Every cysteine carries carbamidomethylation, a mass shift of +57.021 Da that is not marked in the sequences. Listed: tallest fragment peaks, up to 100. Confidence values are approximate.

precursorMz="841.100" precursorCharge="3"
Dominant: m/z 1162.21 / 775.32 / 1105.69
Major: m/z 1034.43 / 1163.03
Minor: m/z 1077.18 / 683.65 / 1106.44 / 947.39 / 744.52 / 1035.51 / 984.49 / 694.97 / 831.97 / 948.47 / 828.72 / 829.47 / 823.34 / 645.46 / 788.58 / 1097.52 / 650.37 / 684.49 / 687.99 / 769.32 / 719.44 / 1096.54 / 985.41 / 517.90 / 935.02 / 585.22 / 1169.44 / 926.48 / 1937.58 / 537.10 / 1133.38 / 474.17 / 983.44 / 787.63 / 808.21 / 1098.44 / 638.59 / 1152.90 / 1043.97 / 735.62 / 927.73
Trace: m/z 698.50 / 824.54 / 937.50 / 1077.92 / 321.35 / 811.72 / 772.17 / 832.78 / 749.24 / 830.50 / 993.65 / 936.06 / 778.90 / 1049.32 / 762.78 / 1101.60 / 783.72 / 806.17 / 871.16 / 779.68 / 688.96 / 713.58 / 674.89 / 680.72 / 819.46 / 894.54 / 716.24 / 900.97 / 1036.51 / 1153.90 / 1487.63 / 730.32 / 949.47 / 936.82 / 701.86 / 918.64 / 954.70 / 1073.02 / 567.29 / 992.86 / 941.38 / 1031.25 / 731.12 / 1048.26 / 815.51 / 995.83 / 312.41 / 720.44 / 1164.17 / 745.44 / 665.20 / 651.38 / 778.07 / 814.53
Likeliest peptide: VVIGGQVEEGEKYISPTVLTDCK
P(correct): 0.90
Runners-up: none found
Modified residues: only the fixed ones
Formula: C110H181N27O38S
Monoisotopic mass: 2520.2782 Da
Backbone bonds with an ion: 7 of 22
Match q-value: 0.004
Protein match: Aldehyde dehydrogenase family 3 member B1 (CGI_10008945, K1R4K1)
Taxon: Magallana gigas
Precursor neutral mass: 2520.278 Da
Order taken from the database: G5-Q6, V7-E9, G10-E11, K12-Y13, I14-K23
Fragment annotation:
b3: 312.41
b13^2: 694.97
y21-H2O^3 or y13-NH3^2: 769.32
y21^3: 775.32
y14^2: 806.17
y17^2: 984.49
y19^2: 1077.18
b11: 1097.52
b11+i: 1098.44
y20^2: 1105.69
y21^2: 1162.21

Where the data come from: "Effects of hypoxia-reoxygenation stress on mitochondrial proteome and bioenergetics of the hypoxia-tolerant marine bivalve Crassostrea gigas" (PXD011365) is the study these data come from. Sample source (organism): Magallana gigas. Recorded for this sample: material: gill mitochondria; extract: phosphoprotein-enriched mitochondrial proteins. The peptides result from digestion with trypsin. Fragmentation = CID. Low-resolution MS/MS; allow 0.5 m/z on fragment masses.